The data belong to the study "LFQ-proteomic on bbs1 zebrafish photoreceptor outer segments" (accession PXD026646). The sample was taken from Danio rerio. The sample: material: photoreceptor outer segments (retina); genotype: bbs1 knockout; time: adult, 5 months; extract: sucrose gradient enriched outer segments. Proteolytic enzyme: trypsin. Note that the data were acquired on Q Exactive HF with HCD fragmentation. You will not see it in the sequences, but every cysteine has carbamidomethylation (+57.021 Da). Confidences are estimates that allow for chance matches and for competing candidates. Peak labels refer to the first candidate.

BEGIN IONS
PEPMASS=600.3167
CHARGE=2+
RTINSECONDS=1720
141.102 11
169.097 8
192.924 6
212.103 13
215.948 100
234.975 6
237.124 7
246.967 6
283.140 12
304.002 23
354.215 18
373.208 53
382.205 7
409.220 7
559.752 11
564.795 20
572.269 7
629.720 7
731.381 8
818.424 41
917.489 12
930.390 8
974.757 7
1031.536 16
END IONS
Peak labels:
- a2, 141.102
- b2, 169.097
- internal PN, 212.103
- b3, 283.140
- a4, 354.215
- y3, 373.208
- b4, 382.205
- y11²⁺, 564.795
- y8, 818.424
- y9, 917.489
- y10, 1031.536
Proposed sequence: APNVSSATVPEK (0.99)
Modified residues: none
Mass error: -0.4 ppm
Bonds covered: 5 of 11
Source protein: Uncharacterized protein isoform X1 (epn1b, A0AC58HZ89)
Location: 156-167
Precursor neutral mass: 1198.619 Da